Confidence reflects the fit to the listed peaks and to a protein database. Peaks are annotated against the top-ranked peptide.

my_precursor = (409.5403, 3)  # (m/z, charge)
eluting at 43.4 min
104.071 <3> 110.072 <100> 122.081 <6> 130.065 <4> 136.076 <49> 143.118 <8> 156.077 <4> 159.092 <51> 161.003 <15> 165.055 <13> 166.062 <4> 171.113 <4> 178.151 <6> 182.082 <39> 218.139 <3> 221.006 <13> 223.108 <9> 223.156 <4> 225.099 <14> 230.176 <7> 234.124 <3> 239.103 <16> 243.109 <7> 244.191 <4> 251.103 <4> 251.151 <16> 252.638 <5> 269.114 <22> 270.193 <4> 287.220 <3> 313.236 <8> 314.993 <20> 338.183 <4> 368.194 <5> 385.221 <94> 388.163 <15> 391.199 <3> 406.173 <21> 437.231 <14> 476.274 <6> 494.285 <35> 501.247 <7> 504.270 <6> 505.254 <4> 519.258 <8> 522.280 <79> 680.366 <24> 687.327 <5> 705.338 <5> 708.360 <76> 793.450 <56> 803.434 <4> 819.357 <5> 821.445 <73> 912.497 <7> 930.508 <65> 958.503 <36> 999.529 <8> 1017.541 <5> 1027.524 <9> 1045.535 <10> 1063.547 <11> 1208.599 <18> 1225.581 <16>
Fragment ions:
imm H: 110.072
b3: 385.221
b4: 522.280
b5: 708.360
b6: 821.445
a7: 930.508
a6: 793.450
imm W: 159.092
imm Y: 136.076
y1: 182.082
b7: 958.503
a4: 494.285
a5: 680.366
y2: 269.114
y3: 406.173
internal IH: 251.151
y3-H2O: 388.163
internal HWI: 437.231
internal HS: 225.099
b8: 1045.535
b8-H2O: 1027.524
y4: 519.258
y4-H2O: 501.247
b4-H2O: 504.270
b3-NH3: 368.194
a8: 1017.541
y5-H2O: 687.327
b4-H2O++: 252.638
y5: 705.338
internal IH-CO: 223.156
internal IHS: 338.183
y2-H2O: 251.103
b4-NH3: 505.254
b2: 270.193
b6-H2O: 803.434
First choice: RLDHWIHSY
Probability correct: 0.99
Formula: C57H79N17O14 | Calculated monoisotopic mass: 1225.5992 Da | Explained intensity: 80% | Bonds covered: 7 of 8 | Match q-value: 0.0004 | Protein: 1-phosphatidylinositol 4,5-bisphosphate phosphodiesterase delta-3 (PLCD3, Q8N3E9) | Protein's organism: Homo sapiens | Precursor neutral mass: 1225.599 Da

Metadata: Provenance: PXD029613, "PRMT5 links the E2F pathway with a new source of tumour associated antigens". Species sampled: Homo sapiens. Conditions of this sample: strain: HCT116; material: colon cancer cells. Which protease was used? None; the peptides were measured undigested. MS instrument: Orbitrap Fusion Lumos.